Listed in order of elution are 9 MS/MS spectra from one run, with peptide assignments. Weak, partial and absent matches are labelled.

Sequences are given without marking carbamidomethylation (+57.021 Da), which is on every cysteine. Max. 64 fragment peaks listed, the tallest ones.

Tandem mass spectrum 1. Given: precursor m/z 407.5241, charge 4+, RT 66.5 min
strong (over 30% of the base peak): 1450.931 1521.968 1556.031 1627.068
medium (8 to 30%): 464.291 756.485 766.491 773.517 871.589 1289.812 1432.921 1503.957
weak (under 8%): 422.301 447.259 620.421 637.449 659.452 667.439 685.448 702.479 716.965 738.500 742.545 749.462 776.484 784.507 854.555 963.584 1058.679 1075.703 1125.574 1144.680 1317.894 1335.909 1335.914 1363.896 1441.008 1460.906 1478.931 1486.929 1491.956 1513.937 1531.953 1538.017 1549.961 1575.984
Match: unidentified
Neutral mass: 1626.067 Da

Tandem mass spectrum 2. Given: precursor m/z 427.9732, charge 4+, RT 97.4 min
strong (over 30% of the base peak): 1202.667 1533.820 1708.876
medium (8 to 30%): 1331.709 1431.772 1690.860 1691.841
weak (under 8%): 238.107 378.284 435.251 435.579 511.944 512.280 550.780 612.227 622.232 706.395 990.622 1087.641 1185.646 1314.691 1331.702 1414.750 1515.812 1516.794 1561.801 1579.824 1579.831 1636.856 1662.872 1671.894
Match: no peptide assigned
Neutral mass: 1707.864 Da

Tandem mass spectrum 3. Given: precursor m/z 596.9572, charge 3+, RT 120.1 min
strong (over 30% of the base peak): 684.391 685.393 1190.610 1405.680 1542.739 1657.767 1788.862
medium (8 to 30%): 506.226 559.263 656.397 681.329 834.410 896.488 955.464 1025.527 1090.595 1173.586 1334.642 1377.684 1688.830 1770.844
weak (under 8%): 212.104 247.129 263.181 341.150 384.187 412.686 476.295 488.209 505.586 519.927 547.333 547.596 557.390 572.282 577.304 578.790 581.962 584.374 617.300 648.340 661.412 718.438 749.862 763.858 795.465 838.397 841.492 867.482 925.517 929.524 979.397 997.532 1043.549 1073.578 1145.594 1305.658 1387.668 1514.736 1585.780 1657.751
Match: unidentified
Neutral mass: 1787.850 Da

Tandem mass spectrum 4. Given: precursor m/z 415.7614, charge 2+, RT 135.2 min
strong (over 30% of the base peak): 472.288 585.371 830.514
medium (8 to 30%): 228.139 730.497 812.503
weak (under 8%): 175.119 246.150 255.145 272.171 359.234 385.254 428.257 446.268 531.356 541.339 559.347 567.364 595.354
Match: unidentified
Neutral mass: 829.508 Da

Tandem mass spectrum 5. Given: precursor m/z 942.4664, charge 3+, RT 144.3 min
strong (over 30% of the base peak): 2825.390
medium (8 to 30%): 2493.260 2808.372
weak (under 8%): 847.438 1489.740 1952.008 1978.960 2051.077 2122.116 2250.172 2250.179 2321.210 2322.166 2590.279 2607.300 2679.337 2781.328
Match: no peptide assigned
Neutral mass: 2824.377 Da

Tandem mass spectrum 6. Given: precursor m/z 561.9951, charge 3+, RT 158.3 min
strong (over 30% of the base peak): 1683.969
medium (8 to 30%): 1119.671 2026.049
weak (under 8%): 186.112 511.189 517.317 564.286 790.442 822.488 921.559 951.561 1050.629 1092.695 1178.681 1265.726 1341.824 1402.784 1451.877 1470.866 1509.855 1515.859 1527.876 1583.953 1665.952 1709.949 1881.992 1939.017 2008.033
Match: unidentified
Neutral mass: 1682.963 Da

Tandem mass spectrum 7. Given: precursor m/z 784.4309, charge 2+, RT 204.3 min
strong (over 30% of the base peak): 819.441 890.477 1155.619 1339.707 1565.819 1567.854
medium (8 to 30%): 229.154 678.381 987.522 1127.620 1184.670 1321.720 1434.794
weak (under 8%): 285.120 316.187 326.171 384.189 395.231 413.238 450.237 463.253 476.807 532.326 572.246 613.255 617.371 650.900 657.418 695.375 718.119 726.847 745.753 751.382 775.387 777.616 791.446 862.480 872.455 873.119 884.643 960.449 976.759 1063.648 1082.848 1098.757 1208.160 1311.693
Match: unassigned
Neutral mass: 1566.847 Da

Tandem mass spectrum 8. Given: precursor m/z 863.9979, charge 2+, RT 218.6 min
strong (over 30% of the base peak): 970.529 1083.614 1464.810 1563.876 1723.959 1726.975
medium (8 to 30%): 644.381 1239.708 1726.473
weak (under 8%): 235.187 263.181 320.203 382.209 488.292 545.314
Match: unidentified
Neutral mass: 1725.981 Da

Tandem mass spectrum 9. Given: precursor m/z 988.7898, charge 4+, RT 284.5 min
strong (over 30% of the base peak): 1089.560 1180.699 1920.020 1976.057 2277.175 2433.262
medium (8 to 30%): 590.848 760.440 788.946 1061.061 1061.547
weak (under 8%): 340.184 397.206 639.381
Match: unassigned
Neutral mass: 3951.130 Da

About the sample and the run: The sample originates from Physcomitrium patens. Proteolytic enzyme: trypsin. Instrument | LTQ Orbitrap Velos.